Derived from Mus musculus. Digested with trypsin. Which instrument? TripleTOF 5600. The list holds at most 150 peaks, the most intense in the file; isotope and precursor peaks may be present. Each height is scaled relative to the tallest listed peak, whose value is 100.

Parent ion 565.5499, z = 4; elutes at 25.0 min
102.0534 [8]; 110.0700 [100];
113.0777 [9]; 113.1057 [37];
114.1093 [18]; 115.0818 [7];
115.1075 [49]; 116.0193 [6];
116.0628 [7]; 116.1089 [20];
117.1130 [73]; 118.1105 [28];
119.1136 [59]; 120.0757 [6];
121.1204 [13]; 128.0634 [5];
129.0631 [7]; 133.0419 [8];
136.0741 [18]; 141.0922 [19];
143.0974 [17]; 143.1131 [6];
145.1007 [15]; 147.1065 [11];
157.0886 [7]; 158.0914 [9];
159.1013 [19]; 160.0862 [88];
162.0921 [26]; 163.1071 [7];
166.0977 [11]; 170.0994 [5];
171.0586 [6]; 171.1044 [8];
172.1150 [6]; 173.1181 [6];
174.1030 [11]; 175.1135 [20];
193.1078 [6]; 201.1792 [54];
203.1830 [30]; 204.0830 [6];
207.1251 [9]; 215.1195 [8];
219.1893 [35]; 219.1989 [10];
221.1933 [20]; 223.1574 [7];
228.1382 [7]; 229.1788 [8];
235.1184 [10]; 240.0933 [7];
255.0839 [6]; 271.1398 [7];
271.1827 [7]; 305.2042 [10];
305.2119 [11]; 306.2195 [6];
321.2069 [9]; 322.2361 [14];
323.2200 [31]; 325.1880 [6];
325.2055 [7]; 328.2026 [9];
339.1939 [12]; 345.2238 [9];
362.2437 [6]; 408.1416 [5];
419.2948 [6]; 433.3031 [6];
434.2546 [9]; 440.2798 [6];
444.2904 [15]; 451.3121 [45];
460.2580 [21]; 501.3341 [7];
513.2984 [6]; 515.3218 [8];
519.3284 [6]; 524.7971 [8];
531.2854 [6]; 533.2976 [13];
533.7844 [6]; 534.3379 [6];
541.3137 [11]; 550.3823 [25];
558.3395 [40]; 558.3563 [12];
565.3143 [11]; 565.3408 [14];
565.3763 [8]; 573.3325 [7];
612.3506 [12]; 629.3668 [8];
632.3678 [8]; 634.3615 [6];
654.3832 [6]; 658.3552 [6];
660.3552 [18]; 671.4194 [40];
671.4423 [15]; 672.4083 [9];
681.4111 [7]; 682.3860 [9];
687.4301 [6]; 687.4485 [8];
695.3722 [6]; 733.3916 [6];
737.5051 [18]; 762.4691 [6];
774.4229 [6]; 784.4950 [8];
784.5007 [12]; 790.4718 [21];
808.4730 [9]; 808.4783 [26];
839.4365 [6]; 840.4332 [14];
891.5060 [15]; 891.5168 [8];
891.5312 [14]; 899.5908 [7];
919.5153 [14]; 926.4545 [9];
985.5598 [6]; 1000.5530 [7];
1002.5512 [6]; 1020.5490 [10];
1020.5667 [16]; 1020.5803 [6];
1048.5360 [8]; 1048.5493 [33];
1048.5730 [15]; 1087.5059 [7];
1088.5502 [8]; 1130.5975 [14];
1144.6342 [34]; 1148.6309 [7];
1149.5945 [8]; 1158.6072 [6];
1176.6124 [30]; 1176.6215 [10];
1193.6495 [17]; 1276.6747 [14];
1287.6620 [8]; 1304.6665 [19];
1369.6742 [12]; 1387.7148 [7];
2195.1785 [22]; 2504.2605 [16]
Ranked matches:
#1 (+304.21)-RSELEEQQM(+15.99)HLNVGLR: very strong, 99%
Modified residues: an iTRAQ 8-plex tag on the N-terminus and oxidation on M9
Monoisotopic mass: 2258.1744 Da
Precursor error: -1.7 ppm
Intensity explained: 38%
Bonds covered: 11 of 15
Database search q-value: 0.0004
From protein: Cytoplasmic dynein 1 heavy chain 1 (Dync1h1, Q9JHU4)
Position in protein: 3189-3204
Species: Mus musculus
Observed mass: 2258.170 Da
Residues whose order the peaks leave open: R1-E3, G14-R16
Annotation:
imm E 102.0534
imm H 110.0700
reporter ion 113.1057
reporter ion 114.1093
reporter ion 115.1075
reporter ion 116.1089
reporter ion 117.1130
reporter ion 118.1105
reporter ion 119.1136
reporter ion 121.1204
y1-NH3 158.0914
int. NVG 271.1398
tag ion 305.2119
y3-NH3 328.2026
b3++ 339.1939
y3 345.2238
y4 444.2904
b5++ 460.2580
y9-NH3++ 533.7844
y5-NH3 541.3137
y5 558.3395
y6-NH3 654.3832
b3-NH3 660.3552
y6 671.4194
b4 790.4718
y7 808.4783
a5 891.5168
b5 919.5153
a6 1020.5667
b6 1048.5493
b7-H2O 1158.6072
b7 1176.6124
a8 1276.6747
b8-NH3 1287.6620
b8 1304.6665
b9-CH4SO 1387.7148